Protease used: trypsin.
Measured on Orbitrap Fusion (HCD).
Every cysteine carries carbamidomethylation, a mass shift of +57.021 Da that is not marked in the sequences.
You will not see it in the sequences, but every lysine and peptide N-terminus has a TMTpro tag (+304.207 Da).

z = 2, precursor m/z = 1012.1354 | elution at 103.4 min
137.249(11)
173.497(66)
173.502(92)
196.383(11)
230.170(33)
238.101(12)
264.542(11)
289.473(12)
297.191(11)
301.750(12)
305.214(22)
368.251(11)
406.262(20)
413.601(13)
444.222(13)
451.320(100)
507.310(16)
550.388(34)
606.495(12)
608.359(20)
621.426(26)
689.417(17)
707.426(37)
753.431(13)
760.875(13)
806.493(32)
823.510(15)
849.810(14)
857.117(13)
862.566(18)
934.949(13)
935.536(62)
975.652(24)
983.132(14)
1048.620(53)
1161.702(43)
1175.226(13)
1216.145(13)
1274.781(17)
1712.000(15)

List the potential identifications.
TTTVVEIILQAVK
How sure: very high

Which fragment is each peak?
tag ion (305.21), b1 (406.26), y1 (451.32), b2 (507.31), y2 (550.39), b3 (608.36), y3 (621.43), b4-H2O (689.42), b4 (707.43), b5 (806.49), y5 (862.57), b6 (935.54), y6 (975.65), b7 (1048.62), b8 (1161.70), b9 (1274.78)

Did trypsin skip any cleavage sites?
No.

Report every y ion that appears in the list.
y1, y2, y3, y5 and y6.